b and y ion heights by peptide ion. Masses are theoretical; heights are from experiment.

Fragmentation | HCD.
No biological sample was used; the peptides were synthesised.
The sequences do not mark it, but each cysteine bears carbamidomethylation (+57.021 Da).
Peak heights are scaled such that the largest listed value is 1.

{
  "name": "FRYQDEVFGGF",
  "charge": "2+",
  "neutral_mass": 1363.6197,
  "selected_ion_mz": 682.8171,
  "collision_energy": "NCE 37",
  "peakList": {"166.086": [1.00, "y1"], "223.108": [0.44, "y2"], "280.129": [0.13, "y3"], "304.177": [0.09, "b2"], "355.666": [0.02, "b5^2"], "420.188": [0.02, "b6^2"], "427.198": [0.05, "y4"], "467.240": [0.04, "b3"], "595.299": [0.06, "b4"], "710.326": [0.61, "b5"], "839.368": [0.82, "b6"], "938.437": [0.25, "b7"], "1085.505": [0.06, "b8"], "1142.526": [0.06, "b9"], "1199.548": [0.04, "b10"]}
}

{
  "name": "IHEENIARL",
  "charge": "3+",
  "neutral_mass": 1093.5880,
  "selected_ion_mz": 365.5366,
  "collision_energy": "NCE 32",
  "peakList": {"132.102": [0.02, "y1"], "251.150": [0.36, "b2"], "288.203": [0.22, "y2"], "359.240": [1.00, "y3"], "380.193": [0.21, "b3"], "472.324": [0.10, "y4"], "509.235": [0.10, "b4"], "586.367": [0.01, "y5"], "623.278": [0.11, "b5"]}
}

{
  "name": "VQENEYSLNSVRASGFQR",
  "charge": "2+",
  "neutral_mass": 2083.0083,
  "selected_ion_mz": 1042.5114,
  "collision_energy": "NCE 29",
  "peakList": {"175.119": [0.54, "y1"], "228.134": [0.35, "b2"], "303.178": [0.11, "y2"], "357.177": [0.15, "b3"], "507.267": [0.07, "y4"], "561.294": [0.07, "y10^2"], "594.299": [0.13, "y5"], "600.262": [0.15, "b5"], "661.352": [0.13, "y12^2"], "665.337": [0.37, "y6"], "742.884": [0.70, "y13^2"], "763.326": [0.09, "b6"], "807.405": [0.13, "y14^2"], "821.438": [0.07, "y7"], "864.427": [1.00, "y15^2"], "928.948": [0.15, "y16^2"], "992.977": [0.07, "y17^2"], "1419.686": [0.13, "b12"], "1577.755": [0.11, "b14"], "1909.904": [0.24, "b17"]}
}

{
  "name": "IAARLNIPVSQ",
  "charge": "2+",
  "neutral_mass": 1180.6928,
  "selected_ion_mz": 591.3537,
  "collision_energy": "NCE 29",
  "peakList": {"147.076": [0.31, "y1"], "185.128": [0.02, "b2"], "234.108": [1.00, "y2"], "320.200": [0.01, "b6^2"], "333.177": [0.01, "y3"], "376.742": [0.05, "b7^2"], "412.267": [0.01, "b4"], "425.269": [0.16, "b8^2"], "430.230": [0.56, "y4"], "474.803": [0.02, "b9^2"], "518.319": [0.02, "b10^2"], "543.314": [0.02, "y5"], "639.394": [0.09, "b6"], "752.478": [0.62, "b7"], "948.599": [0.43, "b9"], "997.579": [0.02, "y9"], "1035.631": [0.12, "b10"]}
}

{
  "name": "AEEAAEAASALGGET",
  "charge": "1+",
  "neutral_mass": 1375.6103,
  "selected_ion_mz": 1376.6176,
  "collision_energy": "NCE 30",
  "peakList": {"201.087": [0.37, "b2"], "330.130": [0.47, "b3"], "363.151": [0.05, "y4"], "401.167": [0.54, "b4"], "472.204": [0.59, "b5"], "476.235": [0.19, "y5"], "547.272": [0.06, "y6"], "601.246": [0.59, "b6"], "634.304": [0.06, "y7"], "672.284": [1.00, "b7"], "705.341": [0.05, "y8"], "743.321": [0.70, "b8"], "776.378": [0.05, "y9"], "830.353": [0.34, "b9"], "901.390": [0.18, "b10"], "1014.474": [0.10, "b11"], "1128.517": [0.05, "b13"]}
}

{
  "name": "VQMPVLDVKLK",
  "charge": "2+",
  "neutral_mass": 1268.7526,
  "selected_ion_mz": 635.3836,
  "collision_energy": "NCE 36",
  "peakList": {"147.113": [0.09, "y1"], "228.134": [1.00, "b2"], "260.197": [0.07, "y2"], "359.175": [0.04, "b3"], "388.292": [0.13, "y3"], "456.300": [0.10, "y8^2"], "487.360": [0.17, "y4"], "602.387": [0.09, "y5"], "715.471": [0.17, "y6"], "814.540": [0.07, "y7"], "911.592": [0.53, "y8"], "1042.633": [0.21, "y9"]}
}

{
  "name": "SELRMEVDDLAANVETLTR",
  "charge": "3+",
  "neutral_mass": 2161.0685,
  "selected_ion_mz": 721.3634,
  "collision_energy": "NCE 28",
  "peakList": {"175.119": [0.09, "y1"], "217.082": [0.08, "b2"], "276.167": [0.12, "y2"], "359.708": [0.02, "y6^2"], "389.251": [0.09, "y3"], "416.730": [0.05, "y7^2"], "423.213": [0.03, "b7^2"], "452.248": [0.03, "y8^2"], "480.726": [0.04, "b8^2"], "486.267": [0.02, "b4"], "487.767": [0.03, "y9^2"], "490.298": [0.30, "y4"], "538.240": [0.46, "b9^2"], "594.782": [0.35, "b10^2"], "617.308": [0.01, "b5"], "619.341": [1.00, "y5"], "630.300": [0.34, "b11^2"], "665.819": [0.12, "b12^2"], "718.409": [0.39, "y6"], "722.840": [0.08, "b13^2"], "746.350": [0.13, "b6"], "772.375": [0.21, "b14^2"], "773.391": [0.05, "y14^2"], "832.452": [0.70, "y7"], "845.419": [0.11, "b7"], "903.489": [0.67, "y8"], "943.962": [0.01, "b17^2"], "960.445": [0.12, "b8"], "973.504": [0.01, "y17^2"], "974.527": [0.38, "y9"], "1075.472": [0.77, "b9"], "1087.611": [0.01, "y10"], "1188.557": [0.23, "b10"], "1259.594": [0.17, "b11"], "1330.631": [0.07, "b12"], "1444.674": [0.04, "b13"]}
}

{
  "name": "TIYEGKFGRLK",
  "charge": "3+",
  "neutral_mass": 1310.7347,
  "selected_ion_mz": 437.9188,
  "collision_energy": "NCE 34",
  "peakList": {"147.113": [0.20, "y1"], "215.139": [0.17, "b2"], "260.197": [0.07, "y2"], "374.745": [0.07, "y6^2"], "403.256": [0.41, "y7^2"], "467.777": [0.23, "y8^2"], "473.319": [0.33, "y4"], "549.309": [0.79, "y9^2"], "605.851": [0.08, "y10^2"], "620.388": [1.00, "y5"], "748.483": [0.10, "y6"], "805.504": [0.85, "y7"], "934.547": [0.26, "y8"]}
}

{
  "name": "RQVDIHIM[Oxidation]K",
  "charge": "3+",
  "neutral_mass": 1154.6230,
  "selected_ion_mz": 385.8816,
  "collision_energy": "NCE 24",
  "peakList": {"147.113": [0.04, "y1"], "250.135": [0.01, "b4^2"], "272.649": [0.23, "y4^2"], "285.167": [0.05, "b2"], "294.148": [0.07, "y2"], "329.191": [0.54, "y5^2"], "375.206": [0.20, "b6^2"], "384.235": [0.04, "b3"], "407.232": [0.17, "y3"], "431.748": [0.07, "b7^2"], "499.262": [1.00, "b4"], "500.268": [0.19, "y8^2"], "505.266": [0.07, "b8^2"], "544.291": [0.13, "y4"], "612.346": [0.21, "b5"], "657.375": [0.02, "y5"], "749.405": [0.04, "b6"]}
}

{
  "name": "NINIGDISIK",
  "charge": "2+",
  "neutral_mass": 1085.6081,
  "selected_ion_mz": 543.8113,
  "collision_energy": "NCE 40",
  "peakList": {"147.113": [0.39, "y1"], "228.134": [1.00, "b2"], "260.197": [0.25, "y2"], "342.177": [0.29, "b3"], "347.229": [0.72, "y3"], "460.313": [0.57, "y4"], "575.340": [0.12, "y5"], "632.361": [0.74, "y6"], "745.445": [0.28, "y7"], "859.488": [0.59, "y8"]}
}

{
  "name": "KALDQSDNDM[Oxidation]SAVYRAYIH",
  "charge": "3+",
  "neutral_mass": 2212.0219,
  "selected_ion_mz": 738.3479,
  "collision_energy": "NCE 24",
  "peakList": {"156.077": [1.00, "y1"], "200.139": [0.06, "b2"], "269.161": [0.15, "y2"], "313.223": [0.07, "b3"], "411.716": [0.02, "y6^2"], "428.250": [0.21, "b4"], "432.224": [0.02, "y3"], "461.251": [0.03, "y7^2"], "494.223": [0.05, "b9^2"], "496.769": [0.03, "y8^2"], "503.261": [0.02, "y4"], "540.285": [0.06, "y9^2"], "556.309": [0.03, "b5"], "567.740": [0.04, "b10^2"], "611.256": [0.02, "b11^2"], "613.803": [0.12, "y10^2"], "643.341": [0.02, "b6"], "646.775": [0.02, "b12^2"], "659.362": [0.03, "y5"], "671.316": [0.02, "y11^2"], "728.338": [0.10, "y12^2"], "758.368": [0.08, "b7"], "785.851": [0.08, "y13^2"], "822.426": [0.13, "y6"], "829.367": [0.16, "y14^2"], "855.891": [0.04, "b15^2"], "872.411": [0.02, "b8"], "891.410": [0.06, "b16^2"], "893.397": [0.17, "y15^2"], "921.494": [0.11, "y7"], "950.910": [0.14, "y16^2"], "972.941": [0.27, "b17^2"], "987.438": [0.10, "b9"], "992.531": [0.03, "y8"], "1007.452": [0.19, "y17^2"], "1029.484": [0.79, "b18^2"], "1042.971": [0.18, "y18^2"], "1079.563": [0.05, "y9"]}
}

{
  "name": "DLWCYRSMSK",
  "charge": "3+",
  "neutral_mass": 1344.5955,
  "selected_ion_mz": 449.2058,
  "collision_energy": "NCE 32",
  "peakList": {"147.113": [0.57, "y1"], "229.118": [0.22, "b2"], "234.145": [0.25, "y2"], "386.195": [0.10, "y6^2"], "452.217": [0.04, "y4"], "466.210": [0.75, "y7^2"], "559.250": [1.00, "y8^2"], "608.318": [0.11, "y5"], "771.382": [0.56, "y6"], "931.412": [0.54, "y7"]}
}

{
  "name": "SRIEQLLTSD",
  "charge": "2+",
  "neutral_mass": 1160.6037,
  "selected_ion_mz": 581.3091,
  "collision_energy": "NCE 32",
  "peakList": {"134.045": [0.14, "y1"], "221.077": [0.61, "y2"], "244.140": [0.03, "b2"], "307.666": [0.10, "b5^2"], "322.124": [0.19, "y3"], "357.224": [0.02, "b3"], "364.208": [0.07, "b6^2"], "435.209": [0.02, "y4"], "471.274": [0.20, "b8^2"], "486.267": [0.14, "b4"], "614.326": [0.53, "b5"], "727.410": [1.00, "b6"], "840.494": [0.86, "b7"], "941.541": [0.31, "b8"], "1028.573": [0.03, "b9"]}
}

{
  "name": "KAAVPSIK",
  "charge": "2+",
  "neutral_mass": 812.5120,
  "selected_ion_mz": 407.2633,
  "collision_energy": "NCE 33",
  "peakList": {"147.113": [0.41, "y1"], "200.139": [0.04, "b2"], "260.197": [0.14, "y2"], "271.176": [0.03, "b3"], "347.229": [0.08, "y3"], "370.245": [0.14, "b4"], "444.282": [1.00, "y4"], "543.350": [0.08, "y5"], "554.330": [0.09, "b6"], "614.387": [0.24, "y6"], "667.414": [0.05, "b7"], "685.424": [0.45, "y7"]}
}